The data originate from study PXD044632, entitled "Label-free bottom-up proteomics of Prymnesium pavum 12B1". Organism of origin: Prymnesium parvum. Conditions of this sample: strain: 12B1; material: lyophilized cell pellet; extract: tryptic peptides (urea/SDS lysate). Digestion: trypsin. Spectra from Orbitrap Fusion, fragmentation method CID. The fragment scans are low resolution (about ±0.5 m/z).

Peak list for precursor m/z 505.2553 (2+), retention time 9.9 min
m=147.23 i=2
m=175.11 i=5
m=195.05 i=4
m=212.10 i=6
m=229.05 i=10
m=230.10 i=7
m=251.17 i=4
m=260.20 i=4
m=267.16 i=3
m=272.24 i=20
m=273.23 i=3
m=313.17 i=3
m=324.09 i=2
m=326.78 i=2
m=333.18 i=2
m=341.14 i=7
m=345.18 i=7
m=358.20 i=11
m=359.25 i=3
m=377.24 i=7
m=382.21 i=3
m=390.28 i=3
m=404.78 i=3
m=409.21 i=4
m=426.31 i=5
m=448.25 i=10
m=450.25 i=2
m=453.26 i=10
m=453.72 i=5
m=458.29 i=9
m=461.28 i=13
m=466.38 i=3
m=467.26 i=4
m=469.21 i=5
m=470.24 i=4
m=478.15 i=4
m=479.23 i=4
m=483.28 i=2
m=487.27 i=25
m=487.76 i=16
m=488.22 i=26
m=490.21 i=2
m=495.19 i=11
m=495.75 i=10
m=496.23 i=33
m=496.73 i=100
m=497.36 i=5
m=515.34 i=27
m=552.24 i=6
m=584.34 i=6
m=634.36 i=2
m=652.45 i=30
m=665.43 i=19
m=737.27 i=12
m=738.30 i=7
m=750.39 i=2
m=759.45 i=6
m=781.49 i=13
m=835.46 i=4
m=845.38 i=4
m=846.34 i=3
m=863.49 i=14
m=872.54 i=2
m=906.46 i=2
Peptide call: NNEHGPTLK
Est. probability: 0.99
Chemical formula: C42H68N14O15; Calculated monoisotopic mass: 1008.4989 Da; Explained intensity: 48%; Backbone bonds with an ion: 7 of 8; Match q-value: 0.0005; Source protein: GST N-terminal domain-containing protein (AB1Y20_001968, A0AB34J7R3); Species: Prymnesium parvum; Measured neutral mass: 1008.496 Da; Order taken from the database: P6-T7
Annotated peaks:
m=147.23 i=2 <y1>
m=175.11 i=5 <unassigned>
m=195.05 i=4 <unassigned>
m=212.10 i=6 <b2-NH3>
m=229.05 i=10 <b2>
m=230.10 i=7 <unassigned>
m=251.17 i=4 <unassigned>
m=260.20 i=4 <y2>
m=267.16 i=3 <unassigned>
m=272.24 i=20 <unassigned>
m=273.23 i=3 <unassigned>
m=313.17 i=3 <unassigned>
m=324.09 i=2 <unassigned>
m=326.78 i=2 <y6^2+>
m=333.18 i=2 <unassigned>
m=341.14 i=7 <b3-NH3>
m=345.18 i=7 <unassigned>
m=358.20 i=11 <b3>
m=359.25 i=3 <b3 isotope>
m=377.24 i=7 <unassigned>
m=382.21 i=3 <unassigned>
m=390.28 i=3 <unassigned>
m=404.78 i=3 <unassigned>
m=409.21 i=4 <unassigned>
m=426.31 i=5 <unassigned>
m=448.25 i=10 <y8^2+>
m=450.25 i=2 <unassigned>
m=453.26 i=10 <unassigned>
m=453.72 i=5 <unassigned>
m=458.29 i=9 <y4>
m=461.28 i=13 <unassigned>
m=466.38 i=3 <unassigned>
m=467.26 i=4 <a4>
m=469.21 i=5 <unassigned>
m=470.24 i=4 <unassigned>
m=478.15 i=4 <b4-NH3>
m=479.23 i=4 <unassigned>
m=483.28 i=2 <unassigned>
m=487.27 i=25 <unassigned>
m=487.76 i=16 <unassigned>
m=488.22 i=26 <unassigned>
m=490.21 i=2 <unassigned>
m=495.19 i=11 <b4>
m=495.75 i=10 <unassigned>
m=496.23 i=33 <unassigned>
m=496.73 i=100 <prec-H2O^2+>
m=497.36 i=5 <unassigned>
m=515.34 i=27 <y5>
m=552.24 i=6 <b5>
m=584.34 i=6 <unassigned>
m=634.36 i=2 <y6-H2O>
m=652.45 i=30 <y6>
m=665.43 i=19 <unassigned>
m=737.27 i=12 <unassigned>
m=738.30 i=7 <unassigned>
m=750.39 i=2 <b7>
m=759.45 i=6 <unassigned>
m=781.49 i=13 <y7>
m=835.46 i=4 <a8>
m=845.38 i=4 <b8-H2O>
m=846.34 i=3 <unassigned>
m=863.49 i=14 <b8>
m=872.54 i=2 <unassigned>
m=906.46 i=2 <unassigned>